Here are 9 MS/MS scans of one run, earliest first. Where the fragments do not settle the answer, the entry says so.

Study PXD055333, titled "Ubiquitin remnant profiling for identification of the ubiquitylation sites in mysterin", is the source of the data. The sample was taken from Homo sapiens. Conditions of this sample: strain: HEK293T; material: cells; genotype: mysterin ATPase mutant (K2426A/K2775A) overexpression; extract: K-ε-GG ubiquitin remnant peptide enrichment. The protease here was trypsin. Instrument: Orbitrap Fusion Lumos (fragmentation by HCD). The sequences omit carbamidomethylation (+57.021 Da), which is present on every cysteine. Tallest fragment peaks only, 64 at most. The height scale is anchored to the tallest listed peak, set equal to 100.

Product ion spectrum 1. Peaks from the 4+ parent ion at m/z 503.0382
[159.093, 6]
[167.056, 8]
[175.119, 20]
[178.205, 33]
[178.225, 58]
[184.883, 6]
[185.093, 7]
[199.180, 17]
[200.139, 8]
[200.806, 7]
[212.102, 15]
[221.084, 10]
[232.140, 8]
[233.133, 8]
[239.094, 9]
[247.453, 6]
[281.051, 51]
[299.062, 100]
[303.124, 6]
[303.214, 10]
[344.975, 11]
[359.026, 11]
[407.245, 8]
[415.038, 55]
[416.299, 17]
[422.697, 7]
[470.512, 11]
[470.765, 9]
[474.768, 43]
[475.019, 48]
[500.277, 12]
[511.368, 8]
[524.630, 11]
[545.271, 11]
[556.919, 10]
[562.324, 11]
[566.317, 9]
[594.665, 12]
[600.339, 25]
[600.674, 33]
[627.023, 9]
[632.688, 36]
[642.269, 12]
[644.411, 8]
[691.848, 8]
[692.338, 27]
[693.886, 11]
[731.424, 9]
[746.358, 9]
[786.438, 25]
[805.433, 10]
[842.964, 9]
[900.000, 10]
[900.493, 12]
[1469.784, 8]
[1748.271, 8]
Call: LPNLGKHEK(+114.04)FSEVLKR
Probability correct: 0.70
Runners-up: LPNLGK(+114.04)HEKFSEVLKR, probability 0.30
Localization is not certain.
What each peak is under the best match:
[159.093, 6] [?]
[167.056, 8] [?]
[175.119, 20] [y1]
[178.205, 33] [?]
[178.225, 58] [?]
[184.883, 6] [?]
[185.093, 7] [?]
[199.180, 17] [?]
[200.139, 8] [y3-NH3 2+]
[200.806, 7] [?]
[212.102, 15] [?]
[221.084, 10] [?]
[232.140, 8] [?]
[233.133, 8] [?]
[239.094, 9] [?]
[247.453, 6] [?]
[281.051, 51] [?]
[299.062, 100] [?]
[303.124, 6] [?]
[303.214, 10] [y2]
[344.975, 11] [?]
[359.026, 11] [?]
[407.245, 8] [?]
[415.038, 55] [?]
[416.299, 17] [y3]
[422.697, 7] [?]
[470.512, 11] [?]
[470.765, 9] [?]
[474.768, 43] [y15 4+]
[475.019, 48] [y15 4+ isotope]
[500.277, 12] [?]
[511.368, 8] [?]
[524.630, 11] [y12 3+]
[545.271, 11] [?]
[556.919, 10] [?]
[562.324, 11] [y13 3+]
[566.317, 9] [b9 2+]
[594.665, 12] [?]
[600.339, 25] [y14 3+]
[600.674, 33] [y14 3+ isotope]
[627.023, 9] [?]
[632.688, 36] [y15 3+]
[642.269, 12] [?]
[644.411, 8] [y5]
[691.848, 8] [?]
[692.338, 27] [?]
[693.886, 11] [y10 2+]
[731.424, 9] [?]
[746.358, 9] [?]
[786.438, 25] [y12 2+]
[805.433, 10] [?]
[842.964, 9] [?]
[900.000, 10] [y14 2+]
[900.493, 12] [?]
[1469.784, 8] [?]
[1748.271, 8] [?]

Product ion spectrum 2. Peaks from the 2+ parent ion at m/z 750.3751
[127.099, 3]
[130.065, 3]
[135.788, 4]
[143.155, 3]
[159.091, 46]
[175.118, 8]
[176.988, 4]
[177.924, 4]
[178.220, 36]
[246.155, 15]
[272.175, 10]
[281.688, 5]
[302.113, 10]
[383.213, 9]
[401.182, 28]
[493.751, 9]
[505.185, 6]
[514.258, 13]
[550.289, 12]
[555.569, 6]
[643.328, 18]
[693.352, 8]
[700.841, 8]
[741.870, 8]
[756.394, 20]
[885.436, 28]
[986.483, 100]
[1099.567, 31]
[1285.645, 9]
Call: VDWLTEK(+114.04)MHAR
Probability correct: 0.99
Modifications: a diglycine remnant of ubiquitin on K7; Chemical formula: C65H102N20O19S
What each peak is:
[127.099, 3] [?]
[130.065, 3] [?]
[135.788, 4] [?]
[143.155, 3] [?]
[159.091, 46] [immonium W]
[175.118, 8] [y1]
[176.988, 4] [?]
[177.924, 4] [?]
[178.220, 36] [?]
[246.155, 15] [y2]
[272.175, 10] [?]
[281.688, 5] [?]
[302.113, 10] [int. DW]
[383.213, 9] [y3]
[401.182, 28] [b3]
[493.751, 9] [b7 2+]
[505.185, 6] [?]
[514.258, 13] [b4]
[550.289, 12] [y8 2+]
[555.569, 6] [?]
[643.328, 18] [y9 2+]
[693.352, 8] [?]
[700.841, 8] [y10 2+]
[741.870, 8] [prec-NH3 2+]
[756.394, 20] [y5]
[885.436, 28] [y6]
[986.483, 100] [b7]
[1099.567, 31] [y8]
[1285.645, 9] [y9]

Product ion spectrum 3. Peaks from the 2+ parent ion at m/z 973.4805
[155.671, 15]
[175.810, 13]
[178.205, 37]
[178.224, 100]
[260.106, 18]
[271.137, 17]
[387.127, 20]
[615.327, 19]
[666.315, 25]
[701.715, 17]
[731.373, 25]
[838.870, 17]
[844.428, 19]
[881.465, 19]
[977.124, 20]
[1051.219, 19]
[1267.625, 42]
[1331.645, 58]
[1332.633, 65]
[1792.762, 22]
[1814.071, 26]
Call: MQLK(+114.04)PM(+15.99)EINPEMLNK
Probability correct: 0.60
What each peak is:
[155.671, 15] [?]
[175.810, 13] [?]
[178.205, 37] [?]
[178.224, 100] [?]
[260.106, 18] [b2]
[271.137, 17] [?]
[387.127, 20] [?]
[615.327, 19] [b4]
[666.315, 25] [y11 2+]
[701.715, 17] [?]
[731.373, 25] [y6]
[838.870, 17] [?]
[844.428, 19] [?]
[881.465, 19] [?]
[977.124, 20] [?]
[1051.219, 19] [?]
[1267.625, 42] [y11-CH4SO]
[1331.645, 58] [?]
[1332.633, 65] [?]
[1792.762, 22] [?]
[1814.071, 26] [?]

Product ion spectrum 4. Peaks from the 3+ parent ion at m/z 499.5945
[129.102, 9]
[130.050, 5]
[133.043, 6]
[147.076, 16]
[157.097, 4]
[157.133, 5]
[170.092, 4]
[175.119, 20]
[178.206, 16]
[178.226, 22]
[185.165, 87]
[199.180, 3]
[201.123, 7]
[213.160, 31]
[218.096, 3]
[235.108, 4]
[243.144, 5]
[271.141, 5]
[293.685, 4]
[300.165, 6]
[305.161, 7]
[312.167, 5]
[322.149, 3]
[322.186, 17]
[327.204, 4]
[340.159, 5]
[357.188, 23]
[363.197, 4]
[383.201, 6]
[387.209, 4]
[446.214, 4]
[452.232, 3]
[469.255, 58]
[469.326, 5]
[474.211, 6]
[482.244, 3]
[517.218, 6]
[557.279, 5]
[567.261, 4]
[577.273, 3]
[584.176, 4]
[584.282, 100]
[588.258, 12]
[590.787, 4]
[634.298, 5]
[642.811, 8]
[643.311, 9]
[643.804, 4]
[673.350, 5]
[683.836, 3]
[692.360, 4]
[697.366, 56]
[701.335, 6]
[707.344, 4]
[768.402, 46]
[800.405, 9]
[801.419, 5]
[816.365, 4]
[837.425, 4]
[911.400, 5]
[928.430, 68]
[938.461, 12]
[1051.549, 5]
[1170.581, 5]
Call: LVNK(+114.04)CALDFFR
Probability correct: 0.99
Modifications: a diglycine remnant of ubiquitin on K4; Chemical formula: C67H105N19O18S
What each peak is:
[129.102, 9] [?]
[130.050, 5] [?]
[133.043, 6] [immonium C(cam)]
[147.076, 16] [?]
[157.097, 4] [?]
[157.133, 5] [?]
[170.092, 4] [?]
[175.119, 20] [y1]
[178.206, 16] [?]
[178.226, 22] [?]
[185.165, 87] [a2]
[199.180, 3] [?]
[201.123, 7] [?]
[213.160, 31] [b2]
[218.096, 3] [?]
[235.108, 4] [?]
[243.144, 5] [?]
[271.141, 5] [?]
[293.685, 4] [?]
[300.165, 6] [?]
[305.161, 7] [y2-NH3]
[312.167, 5] [?]
[322.149, 3] [?]
[322.186, 17] [y2]
[327.204, 4] [b3]
[340.159, 5] [?]
[357.188, 23] [int. NK(+114.04)]
[363.197, 4] [?]
[383.201, 6] [?]
[387.209, 4] [?]
[446.214, 4] [?]
[452.232, 3] [y3-NH3]
[469.255, 58] [y3]
[469.326, 5] [?]
[474.211, 6] [int. K(+114.04)CA]
[482.244, 3] [?]
[517.218, 6] [int. NK(+114.04)C]
[557.279, 5] [?]
[567.261, 4] [y4-NH3]
[577.273, 3] [y8-NH3 2+]
[584.176, 4] [?]
[584.282, 100] [y4]
[588.258, 12] [int. NK(+114.04)CA]
[590.787, 4] [?]
[634.298, 5] [y9-NH3 2+]
[642.811, 8] [y9 2+]
[643.311, 9] [y9 2+ isotope]
[643.804, 4] [?]
[673.350, 5] [?]
[683.836, 3] [y10-NH3 2+]
[692.360, 4] [?]
[697.366, 56] [y5]
[701.335, 6] [?]
[707.344, 4] [?]
[768.402, 46] [y6]
[800.405, 9] [b6]
[801.419, 5] [?]
[816.365, 4] [?]
[837.425, 4] [?]
[911.400, 5] [y7-NH3]
[928.430, 68] [y7]
[938.461, 12] [?]
[1051.549, 5] [?]
[1170.581, 5] [y8]

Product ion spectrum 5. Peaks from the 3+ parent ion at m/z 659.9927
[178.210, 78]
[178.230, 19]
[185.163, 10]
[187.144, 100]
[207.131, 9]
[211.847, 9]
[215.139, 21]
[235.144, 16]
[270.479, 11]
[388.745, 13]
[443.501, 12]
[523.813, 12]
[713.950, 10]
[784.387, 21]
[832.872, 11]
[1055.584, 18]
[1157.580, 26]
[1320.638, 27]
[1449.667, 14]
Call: TIVTNEYMK(+114.04)DDFFIK
Probability correct: 0.90
Modifications: a diglycine remnant of ubiquitin on K9; Chemical formula: C90H136N20O28S
What each peak is:
[178.210, 78] [?]
[178.230, 19] [?]
[185.163, 10] [?]
[187.144, 100] [a2]
[207.131, 9] [?]
[211.847, 9] [?]
[215.139, 21] [b2]
[235.144, 16] [?]
[270.479, 11] [?]
[388.745, 13] [?]
[443.501, 12] [?]
[523.813, 12] [?]
[713.950, 10] [?]
[784.387, 21] [y6]
[832.872, 11] [y12 2+]
[1055.584, 18] [?]
[1157.580, 26] [y8]
[1320.638, 27] [y9]
[1449.667, 14] [y10]

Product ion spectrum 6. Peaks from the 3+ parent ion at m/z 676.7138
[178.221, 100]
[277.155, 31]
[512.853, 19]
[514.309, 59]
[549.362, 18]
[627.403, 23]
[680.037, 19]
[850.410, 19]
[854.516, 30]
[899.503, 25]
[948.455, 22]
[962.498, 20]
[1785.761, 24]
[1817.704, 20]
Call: VGSFSQNVELLNLLPK(+114.04)R
Probability correct: 0.90
Modifications: a diglycine remnant of ubiquitin on K16; Chemical formula: C90H150N26O27
What each peak is:
[178.221, 100] [?]
[277.155, 31] [?]
[512.853, 19] [?]
[514.309, 59] [y3]
[549.362, 18] [?]
[627.403, 23] [y4]
[680.037, 19] [?]
[850.410, 19] [?]
[854.516, 30] [y6]
[899.503, 25] [?]
[948.455, 22] [b9]
[962.498, 20] [?]
[1785.761, 24] [?]
[1817.704, 20] [?]

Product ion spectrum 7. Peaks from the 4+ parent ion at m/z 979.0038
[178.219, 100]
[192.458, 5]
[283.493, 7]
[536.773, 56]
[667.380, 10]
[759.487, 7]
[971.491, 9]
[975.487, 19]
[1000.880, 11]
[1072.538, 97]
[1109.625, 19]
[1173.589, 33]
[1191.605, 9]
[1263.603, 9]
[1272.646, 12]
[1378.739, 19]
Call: ASLGPLQSK(+114.04)LPTAPFGCAPGTSFLQVTPPTSQNTTAR
Probability correct: 0.60
What each peak is:
[178.219, 100] [?]
[192.458, 5] [?]
[283.493, 7] [?]
[536.773, 56] [y10 2+]
[667.380, 10] [b7]
[759.487, 7] [?]
[971.491, 9] [?]
[975.487, 19] [y9]
[1000.880, 11] [?]
[1072.538, 97] [y10]
[1109.625, 19] [b10]
[1173.589, 33] [y11]
[1191.605, 9] [b23-H2O 2+]
[1263.603, 9] [?]
[1272.646, 12] [y12]
[1378.739, 19] [?]

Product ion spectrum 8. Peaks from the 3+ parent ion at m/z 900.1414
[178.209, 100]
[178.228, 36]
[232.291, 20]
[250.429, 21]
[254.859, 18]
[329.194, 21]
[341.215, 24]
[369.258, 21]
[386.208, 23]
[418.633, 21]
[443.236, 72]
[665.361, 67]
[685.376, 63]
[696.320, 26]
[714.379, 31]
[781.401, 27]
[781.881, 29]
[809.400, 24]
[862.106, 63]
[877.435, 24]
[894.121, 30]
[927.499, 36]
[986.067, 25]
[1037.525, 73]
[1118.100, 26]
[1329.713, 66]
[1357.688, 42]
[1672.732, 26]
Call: GLATSLQNDLQEVPK(+114.04)LYPEFPPK
Probability correct: 0.60
What each peak is:
[178.209, 100] [?]
[178.228, 36] [?]
[232.291, 20] [?]
[250.429, 21] [?]
[254.859, 18] [?]
[329.194, 21] [?]
[341.215, 24] [y3]
[369.258, 21] [?]
[386.208, 23] [?]
[418.633, 21] [?]
[443.236, 72] [?]
[665.361, 67] [y10 2+]
[685.376, 63] [?]
[696.320, 26] [?]
[714.379, 31] [y6]
[781.401, 27] [?]
[781.881, 29] [?]
[809.400, 24] [?]
[862.106, 63] [?]
[877.435, 24] [y7]
[894.121, 30] [?]
[927.499, 36] [?]
[986.067, 25] [?]
[1037.525, 73] [?]
[1118.100, 26] [?]
[1329.713, 66] [y10]
[1357.688, 42] [?]
[1672.732, 26] [?]

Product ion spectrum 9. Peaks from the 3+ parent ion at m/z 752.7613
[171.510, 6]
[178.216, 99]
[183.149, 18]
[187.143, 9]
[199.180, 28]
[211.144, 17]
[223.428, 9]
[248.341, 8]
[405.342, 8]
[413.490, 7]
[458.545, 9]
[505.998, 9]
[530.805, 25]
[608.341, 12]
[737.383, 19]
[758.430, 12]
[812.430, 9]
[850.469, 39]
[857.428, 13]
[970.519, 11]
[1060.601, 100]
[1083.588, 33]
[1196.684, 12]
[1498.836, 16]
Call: LISAK(+114.04)MPEVIPILEVQFSK
Probability correct: 0.90
Modifications: a diglycine remnant of ubiquitin on K5; Chemical formula: C104H174N24O29S
What each peak is:
[171.510, 6] [?]
[178.216, 99] [?]
[183.149, 18] [int. IP-CO]
[187.143, 9] [?]
[199.180, 28] [a2]
[211.144, 17] [int. IP]
[223.428, 9] [?]
[248.341, 8] [?]
[405.342, 8] [?]
[413.490, 7] [?]
[458.545, 9] [?]
[505.998, 9] [?]
[530.805, 25] [y9 2+]
[608.341, 12] [y5]
[737.383, 19] [y6]
[758.430, 12] [b6]
[812.430, 9] [?]
[850.469, 39] [y7]
[857.428, 13] [?]
[970.519, 11] [?]
[1060.601, 100] [y9]
[1083.588, 33] [b9]
[1196.684, 12] [b10]
[1498.836, 16] [y13]